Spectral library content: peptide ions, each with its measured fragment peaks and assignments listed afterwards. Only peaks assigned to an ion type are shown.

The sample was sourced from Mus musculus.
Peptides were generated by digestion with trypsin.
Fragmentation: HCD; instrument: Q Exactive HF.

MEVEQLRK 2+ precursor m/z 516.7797
101.071:14 immonium Q
102.055:17 immonium E
104.053:42 immonium M
112.087:4 immonium R-NH3
129.102:53 y1-H2O
130.086:30 y1-NH3
147.113:49 y1
201.123:100 internal-EV-CO
229.118:30 internal-EV
233.095:45 a2
261.090:70 b2
360.158:6 b3
386.739:22 y6^2+
416.300:5 y3
442.254:5 y7-H2O^2+
451.260:11 y7^2+
544.354:21 y4
673.400:49 y5
772.471:76 y6
901.516:34 y7
Confidence: 99%